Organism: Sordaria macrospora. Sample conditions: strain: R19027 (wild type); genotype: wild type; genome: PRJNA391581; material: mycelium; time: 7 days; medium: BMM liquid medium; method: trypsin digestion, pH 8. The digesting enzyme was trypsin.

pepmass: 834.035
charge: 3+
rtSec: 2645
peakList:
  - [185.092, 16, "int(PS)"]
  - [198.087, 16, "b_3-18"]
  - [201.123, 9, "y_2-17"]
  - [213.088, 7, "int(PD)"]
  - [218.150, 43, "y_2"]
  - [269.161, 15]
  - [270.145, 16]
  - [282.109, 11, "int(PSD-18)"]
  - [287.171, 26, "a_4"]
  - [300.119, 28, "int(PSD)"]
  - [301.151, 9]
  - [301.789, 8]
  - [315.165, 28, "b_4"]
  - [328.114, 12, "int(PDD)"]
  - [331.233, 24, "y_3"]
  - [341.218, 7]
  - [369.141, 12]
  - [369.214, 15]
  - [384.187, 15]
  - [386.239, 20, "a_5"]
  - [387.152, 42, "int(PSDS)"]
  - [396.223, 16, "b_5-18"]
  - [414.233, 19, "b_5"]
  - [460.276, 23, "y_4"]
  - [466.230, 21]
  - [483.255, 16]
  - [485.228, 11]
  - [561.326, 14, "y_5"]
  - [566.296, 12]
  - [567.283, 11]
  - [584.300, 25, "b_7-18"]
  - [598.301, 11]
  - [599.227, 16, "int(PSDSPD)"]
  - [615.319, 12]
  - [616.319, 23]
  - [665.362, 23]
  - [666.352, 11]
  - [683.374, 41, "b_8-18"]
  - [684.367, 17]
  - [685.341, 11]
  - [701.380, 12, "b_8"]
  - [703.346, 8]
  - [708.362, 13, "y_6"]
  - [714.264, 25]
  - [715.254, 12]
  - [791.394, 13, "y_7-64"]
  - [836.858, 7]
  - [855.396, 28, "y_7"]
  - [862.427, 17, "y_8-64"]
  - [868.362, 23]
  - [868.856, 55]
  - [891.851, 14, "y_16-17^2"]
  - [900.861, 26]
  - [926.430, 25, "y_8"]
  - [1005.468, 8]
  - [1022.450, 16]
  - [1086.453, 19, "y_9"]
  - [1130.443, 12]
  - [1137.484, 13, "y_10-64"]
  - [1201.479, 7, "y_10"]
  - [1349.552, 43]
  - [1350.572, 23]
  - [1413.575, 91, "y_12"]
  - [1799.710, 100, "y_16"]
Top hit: GTGVVTSVPSDSPDDC[Carbamidomethyl]AM[Oxidation]M[Oxidation]TELAK, probability 99%
PTMs: carbamidomethylation on C16, oxidation on M18 and oxidation on M19
Calculated monoisotopic mass: 2499.0815 Da
Intensity explained: 60%
Bond coverage: 13 of 23
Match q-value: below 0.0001
Taxon: Sordaria macrospora
Measured neutral mass: 2499.083 Da
Order not fixed by the main ion series: G1-V4, T6-V8, P9-S12, P13-D14, A23-K24